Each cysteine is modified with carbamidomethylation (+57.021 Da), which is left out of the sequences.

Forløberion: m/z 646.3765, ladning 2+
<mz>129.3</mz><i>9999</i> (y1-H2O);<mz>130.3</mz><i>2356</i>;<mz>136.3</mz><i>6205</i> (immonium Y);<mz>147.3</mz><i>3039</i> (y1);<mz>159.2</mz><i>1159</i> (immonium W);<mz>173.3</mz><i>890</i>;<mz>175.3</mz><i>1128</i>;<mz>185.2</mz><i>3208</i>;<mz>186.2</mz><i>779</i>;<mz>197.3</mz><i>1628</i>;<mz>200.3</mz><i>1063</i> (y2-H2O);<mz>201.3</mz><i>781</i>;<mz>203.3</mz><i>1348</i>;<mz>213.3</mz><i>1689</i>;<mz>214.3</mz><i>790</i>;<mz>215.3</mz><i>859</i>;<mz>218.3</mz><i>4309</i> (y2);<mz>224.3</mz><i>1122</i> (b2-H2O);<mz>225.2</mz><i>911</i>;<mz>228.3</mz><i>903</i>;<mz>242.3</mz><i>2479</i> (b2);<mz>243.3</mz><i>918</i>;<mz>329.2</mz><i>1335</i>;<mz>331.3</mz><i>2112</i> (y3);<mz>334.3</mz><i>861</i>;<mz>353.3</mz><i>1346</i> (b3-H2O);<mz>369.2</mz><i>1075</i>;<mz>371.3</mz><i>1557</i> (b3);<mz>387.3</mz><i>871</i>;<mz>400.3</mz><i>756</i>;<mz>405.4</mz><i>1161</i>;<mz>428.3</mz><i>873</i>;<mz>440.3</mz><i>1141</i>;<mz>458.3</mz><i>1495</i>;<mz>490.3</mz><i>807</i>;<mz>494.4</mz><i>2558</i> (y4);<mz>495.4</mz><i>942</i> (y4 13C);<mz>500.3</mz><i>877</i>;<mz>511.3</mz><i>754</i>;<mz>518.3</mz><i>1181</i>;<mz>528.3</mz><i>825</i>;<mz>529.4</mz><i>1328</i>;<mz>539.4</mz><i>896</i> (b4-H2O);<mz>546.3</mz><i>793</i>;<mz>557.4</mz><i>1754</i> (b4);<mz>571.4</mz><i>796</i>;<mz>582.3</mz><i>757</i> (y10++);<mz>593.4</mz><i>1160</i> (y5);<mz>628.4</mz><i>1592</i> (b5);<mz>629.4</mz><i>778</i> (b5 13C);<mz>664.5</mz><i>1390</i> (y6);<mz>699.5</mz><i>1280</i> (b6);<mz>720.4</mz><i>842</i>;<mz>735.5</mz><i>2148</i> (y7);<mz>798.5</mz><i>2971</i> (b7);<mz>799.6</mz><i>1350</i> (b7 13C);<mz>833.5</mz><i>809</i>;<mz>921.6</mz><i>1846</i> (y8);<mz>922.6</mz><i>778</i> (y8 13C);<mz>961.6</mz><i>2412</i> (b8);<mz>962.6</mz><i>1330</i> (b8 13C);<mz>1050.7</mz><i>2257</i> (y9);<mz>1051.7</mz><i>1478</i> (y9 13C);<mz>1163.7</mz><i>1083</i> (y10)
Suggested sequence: KLEWAAVYIAK (prob. 0.99)
Error: +3.7 ppm | Explained intensity: 64% | Bond coverage: 10 of 10 | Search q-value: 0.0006 | Protein's organism: Trypanosoma brucei | Precursor neutral mass: 1290.738 Da

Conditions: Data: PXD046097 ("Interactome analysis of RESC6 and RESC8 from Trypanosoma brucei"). Species: Trypanosoma brucei. The proteins underwent trypsin digestion. Data were collected with HCD fragmentation on Orbitrap Fusion Lumos. Fragment masses are of low resolution, good to about 0.5 m/z.